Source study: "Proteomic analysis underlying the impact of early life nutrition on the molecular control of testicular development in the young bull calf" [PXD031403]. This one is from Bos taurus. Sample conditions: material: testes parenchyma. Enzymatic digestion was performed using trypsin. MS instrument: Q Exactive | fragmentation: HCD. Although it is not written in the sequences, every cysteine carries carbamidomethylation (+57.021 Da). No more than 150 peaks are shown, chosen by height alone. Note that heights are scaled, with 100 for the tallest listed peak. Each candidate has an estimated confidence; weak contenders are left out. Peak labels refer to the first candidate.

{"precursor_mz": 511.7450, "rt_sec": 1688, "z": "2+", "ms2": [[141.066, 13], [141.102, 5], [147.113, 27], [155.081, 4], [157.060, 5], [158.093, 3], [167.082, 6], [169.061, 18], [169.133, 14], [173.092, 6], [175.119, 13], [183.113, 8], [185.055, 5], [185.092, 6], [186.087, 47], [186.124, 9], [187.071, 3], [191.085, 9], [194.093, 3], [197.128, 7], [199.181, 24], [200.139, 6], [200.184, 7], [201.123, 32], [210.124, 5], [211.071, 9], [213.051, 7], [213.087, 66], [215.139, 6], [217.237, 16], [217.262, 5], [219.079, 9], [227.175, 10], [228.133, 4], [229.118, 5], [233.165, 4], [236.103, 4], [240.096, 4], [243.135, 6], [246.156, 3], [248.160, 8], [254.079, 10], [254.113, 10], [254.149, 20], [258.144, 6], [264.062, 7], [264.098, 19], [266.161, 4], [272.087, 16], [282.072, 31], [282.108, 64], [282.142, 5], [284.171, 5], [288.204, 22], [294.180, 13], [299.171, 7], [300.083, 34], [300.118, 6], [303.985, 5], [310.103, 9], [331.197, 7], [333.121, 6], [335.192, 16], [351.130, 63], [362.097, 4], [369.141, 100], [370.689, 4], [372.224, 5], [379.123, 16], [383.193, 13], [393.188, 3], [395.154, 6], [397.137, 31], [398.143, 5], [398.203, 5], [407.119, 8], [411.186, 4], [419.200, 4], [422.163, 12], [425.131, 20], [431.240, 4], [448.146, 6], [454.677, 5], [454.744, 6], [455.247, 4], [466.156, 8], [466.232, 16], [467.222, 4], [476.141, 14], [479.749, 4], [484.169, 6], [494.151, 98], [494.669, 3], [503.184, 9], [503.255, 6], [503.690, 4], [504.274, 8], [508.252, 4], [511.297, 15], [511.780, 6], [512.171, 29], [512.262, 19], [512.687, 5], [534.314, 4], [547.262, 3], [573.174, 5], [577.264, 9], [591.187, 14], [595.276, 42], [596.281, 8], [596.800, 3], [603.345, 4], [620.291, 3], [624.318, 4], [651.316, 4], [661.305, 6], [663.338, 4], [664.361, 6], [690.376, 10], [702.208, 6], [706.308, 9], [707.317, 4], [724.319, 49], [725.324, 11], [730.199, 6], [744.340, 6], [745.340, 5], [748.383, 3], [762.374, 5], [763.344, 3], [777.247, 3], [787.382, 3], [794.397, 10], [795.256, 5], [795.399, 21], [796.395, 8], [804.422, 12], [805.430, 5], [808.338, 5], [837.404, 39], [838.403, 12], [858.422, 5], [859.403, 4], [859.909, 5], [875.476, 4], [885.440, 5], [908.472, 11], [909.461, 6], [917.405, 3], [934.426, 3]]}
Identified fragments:
724.319 y6
186.087 b2
595.276 y5
837.404 y7
147.113 y1
169.061 b2-NH3
335.192 y3
466.232 y4
838.403 y7 iso1
725.324 y6 iso1
706.308 y6-H2O
577.264 y5-H2O
596.281 y5 iso1
248.160 y2
299.171 b3
282.142 b3-NH3
411.186 b4-NH3
467.222 y8-H2O++
419.200 y7++
707.317 y6-H2O iso1
934.426 y8-NH3
158.093 a2
Top hit: ANLEEMSTK [firm]
Theoretical neutral mass: 1021.4750 Da
Precursor mass error: +0.4 ppm
Source protein: LRR binding FLII interacting protein 1 (LRRFIP1, A0A3Q1MHP5)
Order not shown by the fragments: A1-N2